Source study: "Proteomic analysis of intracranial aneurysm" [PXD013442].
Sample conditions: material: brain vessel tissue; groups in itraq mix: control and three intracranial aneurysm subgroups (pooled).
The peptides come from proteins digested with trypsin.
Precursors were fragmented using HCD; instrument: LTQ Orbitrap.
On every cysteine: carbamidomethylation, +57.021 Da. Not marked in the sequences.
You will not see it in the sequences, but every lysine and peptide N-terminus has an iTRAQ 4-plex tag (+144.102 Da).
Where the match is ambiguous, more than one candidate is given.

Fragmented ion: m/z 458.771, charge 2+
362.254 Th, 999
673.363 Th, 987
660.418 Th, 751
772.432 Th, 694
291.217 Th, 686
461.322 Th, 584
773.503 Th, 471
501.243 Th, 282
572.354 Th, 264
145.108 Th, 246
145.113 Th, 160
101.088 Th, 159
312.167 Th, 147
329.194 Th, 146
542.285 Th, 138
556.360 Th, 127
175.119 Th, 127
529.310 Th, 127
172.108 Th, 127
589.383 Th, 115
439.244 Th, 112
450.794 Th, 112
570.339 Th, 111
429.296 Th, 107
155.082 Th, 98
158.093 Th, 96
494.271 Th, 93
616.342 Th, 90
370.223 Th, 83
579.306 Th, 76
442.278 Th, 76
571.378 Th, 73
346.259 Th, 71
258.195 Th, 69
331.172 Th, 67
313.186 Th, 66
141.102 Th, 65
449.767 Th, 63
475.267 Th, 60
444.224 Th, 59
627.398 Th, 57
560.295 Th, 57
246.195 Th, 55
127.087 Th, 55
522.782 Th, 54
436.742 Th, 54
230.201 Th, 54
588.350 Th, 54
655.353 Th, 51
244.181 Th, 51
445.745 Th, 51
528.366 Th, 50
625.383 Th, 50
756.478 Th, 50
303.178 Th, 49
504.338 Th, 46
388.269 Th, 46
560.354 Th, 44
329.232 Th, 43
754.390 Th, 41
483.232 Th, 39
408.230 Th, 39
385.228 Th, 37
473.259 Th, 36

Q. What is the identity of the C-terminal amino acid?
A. Arginine (R).

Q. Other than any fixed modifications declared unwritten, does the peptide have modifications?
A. Nope.

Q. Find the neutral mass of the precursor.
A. Applying (m/z − 1.00728) × 2 yields 915.527 Da.

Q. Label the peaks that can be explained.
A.
- 175.119: y1 +R
- 329.194: y3 +PG
- 442.278: y4 +L
- 529.310: y5 +S
- 616.342: y6 +S
- 673.363: y7 +G
- 244.181: b1 +V
- 475.267: b4 +GSS
- 588.350: b5 +L
- 158.093: y1-NH3
- 312.167: y3-NH3
- 655.353: y7-H2O
- 370.223: b3-H2O
- 570.339: b5-H2O
- 560.354: a5
- 449.767: precursor-H2O²⁺
- 145.108: cleaved tag

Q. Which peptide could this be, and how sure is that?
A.
* VGSSLPGR: near certain

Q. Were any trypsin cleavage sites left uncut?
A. Missed sites: 0.

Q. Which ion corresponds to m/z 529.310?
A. At m/z 529.310: y5, corresponding to the last 5 residues (SLPGR), charge 1+.